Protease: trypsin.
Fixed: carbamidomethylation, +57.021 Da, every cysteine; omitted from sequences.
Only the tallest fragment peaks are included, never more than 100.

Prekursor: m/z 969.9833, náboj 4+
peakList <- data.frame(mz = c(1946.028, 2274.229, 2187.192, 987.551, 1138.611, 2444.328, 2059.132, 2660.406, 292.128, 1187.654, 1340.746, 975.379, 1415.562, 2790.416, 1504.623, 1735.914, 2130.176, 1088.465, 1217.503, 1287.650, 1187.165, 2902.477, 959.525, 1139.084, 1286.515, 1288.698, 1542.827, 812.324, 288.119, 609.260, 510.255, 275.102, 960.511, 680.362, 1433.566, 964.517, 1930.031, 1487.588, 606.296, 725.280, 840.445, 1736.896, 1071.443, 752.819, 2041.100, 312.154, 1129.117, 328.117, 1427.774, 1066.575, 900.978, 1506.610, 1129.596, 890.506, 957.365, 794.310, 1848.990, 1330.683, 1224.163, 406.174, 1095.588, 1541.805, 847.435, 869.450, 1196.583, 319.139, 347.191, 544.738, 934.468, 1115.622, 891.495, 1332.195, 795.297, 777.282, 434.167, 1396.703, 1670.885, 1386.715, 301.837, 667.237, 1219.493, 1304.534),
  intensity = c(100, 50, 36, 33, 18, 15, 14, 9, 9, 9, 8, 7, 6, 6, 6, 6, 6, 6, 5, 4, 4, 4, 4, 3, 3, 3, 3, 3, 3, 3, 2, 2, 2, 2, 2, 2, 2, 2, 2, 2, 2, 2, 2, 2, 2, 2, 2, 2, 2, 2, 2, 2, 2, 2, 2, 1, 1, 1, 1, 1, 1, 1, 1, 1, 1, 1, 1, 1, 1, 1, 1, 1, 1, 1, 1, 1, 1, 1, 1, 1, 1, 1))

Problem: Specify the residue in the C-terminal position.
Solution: K, that is, lysine.

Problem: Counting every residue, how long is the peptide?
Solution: Length: 36 residues.

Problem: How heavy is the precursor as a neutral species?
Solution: First m/z − 1.00728, then × 4: 3875.904 Da.

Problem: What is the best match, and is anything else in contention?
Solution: YQNGFDSYLESEAVSGALPIGHNSPQKPPLGLYAEK (prob. 99%)

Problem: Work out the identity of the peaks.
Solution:
275.102  b2-NH3
288.119  int. SEA
292.128  b2
319.139  int. NGF
347.191  y3
406.174  b3
434.167  int. NGFD
510.255  y4
606.296  int. PIGHNS
680.362  y6
725.280  b6
794.310  b7-H2O
795.297  b7-NH3
812.324  b7
890.506  y8
957.365  b8-H2O
964.517  y18-H2O^2
975.379  b8
987.551  y9
1071.443  b9-NH3
1088.465  b9
1129.117  y22-NH3^2
1187.165  y23^2
1217.503  b10
1286.515  b11-H2O
1304.534  b11
1330.683  y26^2
1340.746  y12
1386.715  y27-NH3^2
1415.562  b12-H2O
1427.774  y13
1433.566  b12
1487.588  b13-NH3
1504.623  b13
1541.805  y14
1735.914  y16
1848.990  y17
1946.028  y18
2041.100  y19-H2O
2059.132  y19
2130.176  y20
2187.192  y21
2274.229  y22
2444.328  y24
2660.406  y26
2902.477  y28

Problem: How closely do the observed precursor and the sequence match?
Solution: The calculated m/z is 969.9824, so the error is +0.9 ppm.

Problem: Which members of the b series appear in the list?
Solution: b2, b3, b6, b7, b8, b9, b10, b11, b12 and b13.

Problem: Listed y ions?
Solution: y3, y4, y6, y8, y9, y12, y13, y14, y16, y17, y18, y19, y20, y21, y22, y23, y24, y26 and y28.

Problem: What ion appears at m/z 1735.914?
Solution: The ion y16 gives the peak at m/z 1735.914; it corresponds to the last 16 residues (GHNSPQKPPLGLYAEK), charge 1+.